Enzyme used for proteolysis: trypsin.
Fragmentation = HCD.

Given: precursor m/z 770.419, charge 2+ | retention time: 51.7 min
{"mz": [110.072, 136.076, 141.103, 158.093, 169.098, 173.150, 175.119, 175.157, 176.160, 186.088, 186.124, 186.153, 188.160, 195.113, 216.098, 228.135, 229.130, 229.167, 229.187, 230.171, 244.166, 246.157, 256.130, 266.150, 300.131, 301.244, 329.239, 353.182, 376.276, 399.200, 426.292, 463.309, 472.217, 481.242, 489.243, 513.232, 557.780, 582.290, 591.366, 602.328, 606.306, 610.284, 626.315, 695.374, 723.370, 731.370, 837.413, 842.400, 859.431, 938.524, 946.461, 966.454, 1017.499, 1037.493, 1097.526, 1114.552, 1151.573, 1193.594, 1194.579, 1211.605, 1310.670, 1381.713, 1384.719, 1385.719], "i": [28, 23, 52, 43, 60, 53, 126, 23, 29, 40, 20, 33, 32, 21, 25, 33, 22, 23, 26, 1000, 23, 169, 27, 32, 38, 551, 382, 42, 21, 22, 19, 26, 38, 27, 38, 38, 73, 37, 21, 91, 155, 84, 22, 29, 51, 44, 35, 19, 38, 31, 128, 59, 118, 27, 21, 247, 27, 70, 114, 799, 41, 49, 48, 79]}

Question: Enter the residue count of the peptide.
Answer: 12 residues.

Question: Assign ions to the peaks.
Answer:
- 141.103: int. PA-CO
- 158.093: y1-NH3
- 169.098: int. PA
- 175.119: y1
- 195.113: int. PP
- 216.098: int. SQ
- 228.135: int. IN
- 229.130: y2-NH3
- 230.171: whole tag
- 246.157: y2
- 256.130: int. PAS
- 266.150: int. PPA
- 301.244: a1
- 329.239: b1
- 353.182: int. PPAS
- 426.292: b2
- 472.217: y4-NH3
- 481.242: int. PPASQ
- 489.243: y4
- 513.232: int. PASQE
- 557.780: y10++
- 602.328: y5
- 606.306: y11++
- 610.284: int. PPASQE
- 626.315: int. PASQEI
- 731.370: y6
- 842.400: y7-NH3
- 859.431: y7
- 938.524: b7
- 946.461: y8
- 1017.499: y9
- 1097.526: y10-NH3
- 1114.552: y10
- 1193.594: y11-H2O
- 1194.579: y11-NH3
- 1211.605: y11

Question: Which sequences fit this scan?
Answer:
1) [+229.1629]-VPPASQEINEAR (almost certain, 99%)

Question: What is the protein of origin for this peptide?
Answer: Acinus, isoform A (Acn, Q9VJ12), residues 54 to 65.

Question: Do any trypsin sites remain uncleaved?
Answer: None were missed.

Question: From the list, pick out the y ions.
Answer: y1, y2, y4, y5, y6, y7, y8, y9, y10 and y11.

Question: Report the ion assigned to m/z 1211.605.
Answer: What appears at m/z 1211.605 is y11, namely the last 11 residues (PPASQEINEAR), charge 1+.